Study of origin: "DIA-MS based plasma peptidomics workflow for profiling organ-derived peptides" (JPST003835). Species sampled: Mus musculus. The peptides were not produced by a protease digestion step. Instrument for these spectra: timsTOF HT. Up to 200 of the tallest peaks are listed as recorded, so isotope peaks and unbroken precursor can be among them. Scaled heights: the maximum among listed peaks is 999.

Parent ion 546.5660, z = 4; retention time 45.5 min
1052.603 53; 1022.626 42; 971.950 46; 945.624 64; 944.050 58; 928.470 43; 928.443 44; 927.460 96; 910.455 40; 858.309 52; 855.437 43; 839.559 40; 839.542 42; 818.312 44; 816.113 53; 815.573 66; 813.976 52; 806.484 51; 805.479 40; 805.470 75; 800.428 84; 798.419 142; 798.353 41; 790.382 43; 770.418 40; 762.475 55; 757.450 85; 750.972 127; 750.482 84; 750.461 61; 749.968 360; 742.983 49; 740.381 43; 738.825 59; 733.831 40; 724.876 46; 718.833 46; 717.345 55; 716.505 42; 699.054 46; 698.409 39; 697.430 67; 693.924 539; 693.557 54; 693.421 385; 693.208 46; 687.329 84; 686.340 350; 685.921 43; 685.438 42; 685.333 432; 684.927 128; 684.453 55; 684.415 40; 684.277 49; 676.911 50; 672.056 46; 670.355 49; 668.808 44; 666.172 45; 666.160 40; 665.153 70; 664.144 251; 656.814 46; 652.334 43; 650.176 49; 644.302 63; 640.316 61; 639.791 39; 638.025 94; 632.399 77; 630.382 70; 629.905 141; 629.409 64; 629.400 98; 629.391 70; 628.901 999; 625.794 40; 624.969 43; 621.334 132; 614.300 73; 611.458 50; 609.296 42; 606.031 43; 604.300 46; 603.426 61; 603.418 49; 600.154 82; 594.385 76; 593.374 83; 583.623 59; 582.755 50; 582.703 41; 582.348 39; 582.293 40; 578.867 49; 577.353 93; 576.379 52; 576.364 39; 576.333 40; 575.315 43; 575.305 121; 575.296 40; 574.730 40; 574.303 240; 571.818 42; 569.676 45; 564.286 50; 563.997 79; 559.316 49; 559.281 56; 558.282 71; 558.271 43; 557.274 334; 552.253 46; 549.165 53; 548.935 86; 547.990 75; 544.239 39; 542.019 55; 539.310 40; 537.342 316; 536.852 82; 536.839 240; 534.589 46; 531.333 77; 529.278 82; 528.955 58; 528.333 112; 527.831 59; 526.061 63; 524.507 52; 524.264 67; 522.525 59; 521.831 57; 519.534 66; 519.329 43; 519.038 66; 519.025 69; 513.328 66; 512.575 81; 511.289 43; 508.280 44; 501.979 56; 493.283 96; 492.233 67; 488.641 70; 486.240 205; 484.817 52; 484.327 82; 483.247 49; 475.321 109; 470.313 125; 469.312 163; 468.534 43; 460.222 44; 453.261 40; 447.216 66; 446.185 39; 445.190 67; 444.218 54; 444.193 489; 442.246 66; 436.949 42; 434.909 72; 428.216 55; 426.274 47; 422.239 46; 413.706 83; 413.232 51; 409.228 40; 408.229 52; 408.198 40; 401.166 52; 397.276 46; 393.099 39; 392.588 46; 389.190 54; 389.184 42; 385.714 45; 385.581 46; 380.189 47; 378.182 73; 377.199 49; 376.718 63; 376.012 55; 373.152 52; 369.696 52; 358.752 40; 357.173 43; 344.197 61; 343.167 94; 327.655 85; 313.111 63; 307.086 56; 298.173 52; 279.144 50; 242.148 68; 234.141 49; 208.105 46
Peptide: APGAM[+15.9949]LQIEALQEVLKKLKS
Chance of being right: 98%
Other candidates: none
Formula: C97H171N25O29S
Monoisotopic mass: 2182.2395 Da
Mass error: -2.1 ppm
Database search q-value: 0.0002
Protein's organism: Mus musculus
Precursor neutral mass: 2182.235 Da
Stretches of unproven order: A1-A4, Q12-E13, K17-L18, K19-S20
Peak identities: 208.11 b3-18, 234.14 y2, 279.14 b4-18, 358.75 y6^2, 373.15 internal PGAM[+15.9949], 389.18 internal M[+15.9949]LQ, 444.19 b5, 460.22 internal AM[+15.9949]LQ, 475.32 y4, 486.24 internal PGAM[+15.9949]L, 527.83 y9-18^2, 528.33 y9-17^2, 529.28 a6, 536.84 y9^2, 537.34 y9^2 iso1, 557.27 b6, 558.28 b6 iso1, 593.37 y10^2, 603.43 y5, 614.30 internal PGAM[+15.9949]LQ, 621.33 b7-64, 628.90 y11^2, 629.40 y11^2 iso1, 629.91 y11^2 iso2, 684.42 y12-18^2, 685.33 b7, 686.34 b7 iso1, 693.42 y12^2, 693.92 y12^2 iso1, 716.51 y6, 749.97 y13^2, 770.42 a8, 798.42 b8, 805.47 y14-17^2, 815.57 y7, 927.46 b9, 928.47 b9 iso1, 944.05 y16^2